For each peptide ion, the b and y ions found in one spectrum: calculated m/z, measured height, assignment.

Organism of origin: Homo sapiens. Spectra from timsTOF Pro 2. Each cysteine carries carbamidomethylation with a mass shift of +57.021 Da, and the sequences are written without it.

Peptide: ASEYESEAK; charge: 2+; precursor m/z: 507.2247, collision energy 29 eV
[218.150,1000] = y(2)
[347.193,825] = y(3)
[434.225,1000] = y(4)
[563.267,491] = y(5)
[726.330,965] = y(6)
[855.373,193] = y(7)
[942.405,421] = y(8)

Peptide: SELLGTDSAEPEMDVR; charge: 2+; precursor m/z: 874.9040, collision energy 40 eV
[330.166,383] = b(3)
[443.250,243] = b(4)
[500.271,234] = b(5)
[601.319,467] = b(6)
[716.346,271] = b(7)
[746.350,1000] = y(6)
[875.393,411] = y(7)
[946.430,93] = y(8)
[1003.458,262] = b(10)
[1033.462,224] = y(9)
[1148.489,196] = y(10)
[1249.536,206] = y(11)
[1306.558,224] = y(12)

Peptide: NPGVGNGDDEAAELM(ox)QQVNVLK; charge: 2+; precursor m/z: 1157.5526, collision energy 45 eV
[269.124,457] = b(3)
[368.193,935] = b(4)
[425.214,1000] = b(5)
[473.308,217] = y(4)
[700.435,283] = y(6)
[711.306,478] = b(8)

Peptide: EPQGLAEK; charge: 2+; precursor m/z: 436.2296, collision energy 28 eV
[347.193,1000] = y(3)
[460.277,581] = y(4)
[517.298,378] = y(5)
[596.304,189] = b(6)
[742.409,392] = y(7)

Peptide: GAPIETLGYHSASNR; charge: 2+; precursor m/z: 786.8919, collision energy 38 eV
[226.119,491] = b(3)
[376.194,661] = y(3)
[447.231,610] = y(4)
[468.245,864] = b(5)
[534.263,915] = y(5)
[569.293,1000] = b(6)
[671.322,576] = y(6)
[682.377,407] = b(7)
[739.398,169] = b(8)
[834.385,695] = y(7)
[891.407,746] = y(8)
[1004.491,424] = y(9)
[1105.538,813] = y(10)